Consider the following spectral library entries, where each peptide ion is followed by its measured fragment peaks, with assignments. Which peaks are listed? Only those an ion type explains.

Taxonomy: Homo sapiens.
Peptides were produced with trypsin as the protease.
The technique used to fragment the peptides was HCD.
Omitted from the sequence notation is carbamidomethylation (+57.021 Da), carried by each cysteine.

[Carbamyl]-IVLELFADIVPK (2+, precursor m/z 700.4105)
[120.0804, 6] immonium F
[129.1018, 49] a1+
[130.0859, 5] y1-NH3+
[147.1121, 13] y1+
[157.0965, 70] b1+
[185.1640, 14] int. VL-CO
[213.1592, 20] int. VL
[226.1542, 15] y2-H2O+
[228.1694, 5] a2+
[243.1329, 27] int. LE
[244.1645, 97] y2+
[256.1644, 100] b2+
[300.1534, 9] int. ADI
[334.1381, 11] int. FAD
[341.2513, 4] a3+
[342.2009, 25] int. VLE
[343.2338, 26] y3+
[356.2159, 8] int. LEL
[369.2480, 53] b3+
[399.2233, 4] int. ADIV
[447.2214, 18] int. LFAD
[455.2844, 7] int. VLEL
[456.3185, 8] y4+
[498.2898, 64] b4+
[571.3427, 11] y5+
[611.3732, 30] b5+
[642.3799, 20] y6+
[758.4393, 13] b6+
[789.4453, 36] y7+
[829.4790, 6] b7+
[902.5285, 32] y8+
[1031.5731, 27] y9+
[1144.6564, 19] y10+
[1243.7181, 7] y11+
Match probability: 0.99